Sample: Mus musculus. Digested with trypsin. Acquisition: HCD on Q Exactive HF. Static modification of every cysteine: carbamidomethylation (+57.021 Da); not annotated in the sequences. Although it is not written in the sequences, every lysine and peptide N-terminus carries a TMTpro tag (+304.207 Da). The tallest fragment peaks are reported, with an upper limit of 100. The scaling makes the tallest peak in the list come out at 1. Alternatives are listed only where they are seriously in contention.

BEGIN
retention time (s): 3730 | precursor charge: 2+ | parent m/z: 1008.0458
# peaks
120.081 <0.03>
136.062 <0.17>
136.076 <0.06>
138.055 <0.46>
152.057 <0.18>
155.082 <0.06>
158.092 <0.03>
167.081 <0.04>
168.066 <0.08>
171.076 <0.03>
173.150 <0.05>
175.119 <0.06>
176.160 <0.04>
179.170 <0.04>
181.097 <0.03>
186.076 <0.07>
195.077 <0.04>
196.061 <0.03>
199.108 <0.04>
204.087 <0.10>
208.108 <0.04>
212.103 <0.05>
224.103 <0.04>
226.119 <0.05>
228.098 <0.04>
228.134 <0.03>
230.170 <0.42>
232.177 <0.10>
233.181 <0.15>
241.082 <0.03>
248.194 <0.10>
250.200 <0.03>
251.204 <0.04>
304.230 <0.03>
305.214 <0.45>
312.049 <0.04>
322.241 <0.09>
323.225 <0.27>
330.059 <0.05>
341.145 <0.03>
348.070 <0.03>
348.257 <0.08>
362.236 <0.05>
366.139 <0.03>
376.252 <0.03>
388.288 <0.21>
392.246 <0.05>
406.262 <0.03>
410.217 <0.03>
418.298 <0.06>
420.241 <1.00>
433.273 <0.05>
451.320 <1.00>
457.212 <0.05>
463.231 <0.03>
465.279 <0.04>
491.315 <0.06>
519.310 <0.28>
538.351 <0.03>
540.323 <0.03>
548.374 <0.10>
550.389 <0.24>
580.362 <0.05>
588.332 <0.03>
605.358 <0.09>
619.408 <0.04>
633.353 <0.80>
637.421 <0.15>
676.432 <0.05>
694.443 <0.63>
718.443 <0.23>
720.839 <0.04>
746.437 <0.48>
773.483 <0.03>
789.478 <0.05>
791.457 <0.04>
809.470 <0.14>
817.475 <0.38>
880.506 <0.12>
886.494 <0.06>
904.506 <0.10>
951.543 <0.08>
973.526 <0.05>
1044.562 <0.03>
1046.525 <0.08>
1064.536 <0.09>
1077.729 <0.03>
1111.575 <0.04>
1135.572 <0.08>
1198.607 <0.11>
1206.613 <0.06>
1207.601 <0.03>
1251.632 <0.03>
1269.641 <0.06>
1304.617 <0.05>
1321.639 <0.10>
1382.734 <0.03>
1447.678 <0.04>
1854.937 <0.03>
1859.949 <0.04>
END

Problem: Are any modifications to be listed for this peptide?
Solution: No.

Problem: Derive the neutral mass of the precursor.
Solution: By the relation M = (m/z − 1.00728) × 2, M is 2014.077 Da.

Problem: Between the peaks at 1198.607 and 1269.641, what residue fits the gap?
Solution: The match is alanine (A): gap 71.034, residue mass 71.037.

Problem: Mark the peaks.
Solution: 451.32 y1+ | 550.39 y2+ | 637.42 y3+ | 694.44 y4+ | 809.47 y5+ | 880.51 y6+ | 951.54 y7+ | 1111.58 y8+ | 1198.61 y9+ | 1269.64 y10+ | 1382.73 y11+ | 420.24 b1+ | 519.31 b2+ | 633.35 b3+ | 746.44 b4+ | 817.48 b5+ | 904.51 b6+ | 1064.54 b7+ | 1135.57 b8+ | 1206.61 b9+ | 1321.64 b10+ | 619.41 y3-H2O+ | 676.43 y4-H2O+ | 791.46 y5-H2O+ | 1251.63 y10-H2O+ | 886.49 b6-H2O+ | 1046.53 b7-H2O+ | 1304.62 b10-NH3+ | 1447.68 b12-H2O+ | 392.25 a1+ | 491.32 a2+ | 605.36 a3+ | 718.44 a4+ | 789.48 a5+ | 228.13 internal-NL | 305.21 whole tag

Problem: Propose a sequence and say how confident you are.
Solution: {"DVNLASCAADGSVK": "confident, 99%"}

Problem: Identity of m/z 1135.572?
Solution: m/z 1135.572, ion b8+, the first 8 residues (DVNLASCA), charge 1+.